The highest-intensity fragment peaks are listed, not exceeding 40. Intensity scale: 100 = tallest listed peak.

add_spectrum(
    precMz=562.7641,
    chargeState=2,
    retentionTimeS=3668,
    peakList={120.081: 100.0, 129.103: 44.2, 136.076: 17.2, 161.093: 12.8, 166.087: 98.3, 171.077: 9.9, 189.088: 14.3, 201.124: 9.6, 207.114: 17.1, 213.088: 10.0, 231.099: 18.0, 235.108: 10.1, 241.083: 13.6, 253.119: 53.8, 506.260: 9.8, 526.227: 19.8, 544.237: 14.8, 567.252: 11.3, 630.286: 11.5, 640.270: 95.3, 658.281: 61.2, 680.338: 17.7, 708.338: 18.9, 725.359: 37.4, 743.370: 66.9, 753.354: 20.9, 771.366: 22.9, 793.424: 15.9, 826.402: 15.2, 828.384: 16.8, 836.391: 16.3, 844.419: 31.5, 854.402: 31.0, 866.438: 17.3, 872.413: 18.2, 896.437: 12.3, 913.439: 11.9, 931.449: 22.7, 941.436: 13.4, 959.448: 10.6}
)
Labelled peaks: y1 +F 166.09, y2 +S 253.12, y7 866.44, b4 544.24, b5 +N 658.28, b6 +I 771.37, b7 +T 872.41, b8 +S 959.45, y2-H2O 235.11, b2-H2O 241.08, b4-H2O 526.23, b5-H2O 640.27, b6-H2O 753.35, b7-H2O 854.40, b8-H2O 941.44, a2 231.10, a5 630.29, a6 743.37, a7 844.42, a8 931.45, TS-CO internal 161.09, TS-H2O internal 171.08, TS internal 189.09, imm. F 120.08
Potential peptides:
  EEERNITSF	99%
PTMs: none | Calculated monoisotopic mass: 1123.5146 Da | Share of listed intensity explained: 74% | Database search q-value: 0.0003 | Species: Homo sapiens | Order not shown by the fragments: E3-R4

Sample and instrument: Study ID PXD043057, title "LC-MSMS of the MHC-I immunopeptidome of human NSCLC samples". The sample was taken from Homo sapiens. Sample details: material: lung tumor tissue; clinical group: non-small cell lung carcinoma; extract: MHC class I immunoprecipitation (W6/32), eluted peptides. The peptides were not produced by a protease digestion step. Data acquired on orbitrap.